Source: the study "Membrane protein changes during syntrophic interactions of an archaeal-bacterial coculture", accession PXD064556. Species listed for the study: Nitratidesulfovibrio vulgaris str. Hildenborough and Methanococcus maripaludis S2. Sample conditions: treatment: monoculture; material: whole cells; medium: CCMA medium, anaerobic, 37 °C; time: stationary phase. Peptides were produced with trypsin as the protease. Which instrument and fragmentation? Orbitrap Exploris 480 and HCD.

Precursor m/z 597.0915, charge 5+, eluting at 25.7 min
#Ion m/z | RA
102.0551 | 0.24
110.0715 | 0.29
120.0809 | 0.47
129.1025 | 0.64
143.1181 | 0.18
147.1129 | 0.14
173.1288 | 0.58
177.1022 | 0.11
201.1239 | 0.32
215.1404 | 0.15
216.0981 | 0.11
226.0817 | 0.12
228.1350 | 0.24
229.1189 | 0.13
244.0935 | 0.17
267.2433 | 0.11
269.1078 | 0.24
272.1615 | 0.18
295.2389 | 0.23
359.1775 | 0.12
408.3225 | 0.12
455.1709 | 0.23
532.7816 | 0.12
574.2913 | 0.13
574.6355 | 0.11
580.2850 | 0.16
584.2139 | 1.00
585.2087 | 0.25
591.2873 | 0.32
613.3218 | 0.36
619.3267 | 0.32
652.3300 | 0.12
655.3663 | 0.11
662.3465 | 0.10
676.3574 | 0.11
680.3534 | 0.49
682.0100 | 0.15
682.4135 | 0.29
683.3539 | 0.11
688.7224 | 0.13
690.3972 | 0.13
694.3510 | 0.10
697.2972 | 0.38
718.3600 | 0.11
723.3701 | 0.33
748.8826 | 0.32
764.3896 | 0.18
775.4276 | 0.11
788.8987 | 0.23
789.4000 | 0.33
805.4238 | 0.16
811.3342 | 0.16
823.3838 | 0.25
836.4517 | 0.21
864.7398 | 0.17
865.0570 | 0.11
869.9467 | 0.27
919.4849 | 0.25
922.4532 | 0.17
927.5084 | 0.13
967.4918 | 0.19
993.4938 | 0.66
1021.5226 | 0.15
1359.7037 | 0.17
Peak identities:
mz,ion
102.06,immonium E
110.07,immonium H
120.08,immonium F
129.10,y1-H2O
147.11,y1
269.11,b2
455.17,b4
584.21,b5
613.32,y16+++
662.35,y17+++
680.35,y12++
690.40,y6
697.30,b6
748.88,y13++
805.42,y14++
811.33,b7
865.06,b23+++
869.95,y15++
919.48,y16++
1021.52,y18++
1359.70,y12
Possible peptides: {"HMADEINEGFVEIHPEDAEKMGIKNK": "99%"}
Error: +5.1 ppm | Explained intensity: 43% | Bonds covered: 15 of 25 | Neutral mass: 2980.421 Da | Order not shown by the fragments: H1-M2, A3-D4, P15-K20, M21-I23, K24-N25